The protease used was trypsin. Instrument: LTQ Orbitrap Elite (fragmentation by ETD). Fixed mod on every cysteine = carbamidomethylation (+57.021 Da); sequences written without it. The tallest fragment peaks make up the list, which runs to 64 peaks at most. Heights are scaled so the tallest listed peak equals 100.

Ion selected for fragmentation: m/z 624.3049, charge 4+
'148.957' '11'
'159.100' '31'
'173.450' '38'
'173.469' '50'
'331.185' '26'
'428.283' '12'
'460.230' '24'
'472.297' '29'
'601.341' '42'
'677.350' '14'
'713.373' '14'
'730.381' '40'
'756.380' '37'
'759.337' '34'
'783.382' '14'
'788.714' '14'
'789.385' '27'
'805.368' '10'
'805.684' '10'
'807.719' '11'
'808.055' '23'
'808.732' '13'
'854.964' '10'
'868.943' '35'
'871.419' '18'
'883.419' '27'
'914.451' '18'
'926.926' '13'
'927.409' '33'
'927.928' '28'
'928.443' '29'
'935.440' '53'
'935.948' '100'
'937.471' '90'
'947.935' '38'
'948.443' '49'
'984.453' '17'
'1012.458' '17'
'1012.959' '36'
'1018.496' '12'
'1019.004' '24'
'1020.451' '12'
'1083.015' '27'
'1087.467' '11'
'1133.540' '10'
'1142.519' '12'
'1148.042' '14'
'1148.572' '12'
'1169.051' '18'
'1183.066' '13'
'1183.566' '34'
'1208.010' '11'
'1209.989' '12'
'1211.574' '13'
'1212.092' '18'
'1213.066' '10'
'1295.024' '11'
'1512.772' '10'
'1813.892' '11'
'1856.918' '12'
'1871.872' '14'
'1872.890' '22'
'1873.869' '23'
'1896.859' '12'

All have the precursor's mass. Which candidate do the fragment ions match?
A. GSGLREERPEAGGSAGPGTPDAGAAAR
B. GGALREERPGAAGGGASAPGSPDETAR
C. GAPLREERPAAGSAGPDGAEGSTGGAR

GGALREERPGAAGGGASAPGSPDETAR, listed as B. The counts of c and z ions that match are 4 for A, 22 for B and 5 for C.

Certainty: 0.99
Assigned peaks: 159.10 z1 +R; 331.19 z3 +TA; 460.23 z4 +E; 759.34 z7 +SPD; 984.45 z10 +APG; 1142.52 z12 +AS; 805.37 z19 2+; 883.42 z20 2+ +R; 947.94 z21 2+ +E; 1012.46 z22 2+ +E; 788.71 z25 3+ +ALR; 807.72 z26 3+ +G; 472.30 c5; 601.34 c6 +E; 730.38 c7 +E; 677.35 c15 2+; 756.38 c17 2+ +AS; 868.94 c20 2+ +APG; 1018.50 c23 2+ +SPD; 1083.02 c24 2+ +E; 1133.54 c25 2+ +T; 1169.05 c26 2+ +A; 808.06 z26 3+ M+1; 948.44 z21 2+ M+1; 1012.96 z22 2+ M+1; 1019.00 c23 2+ M+1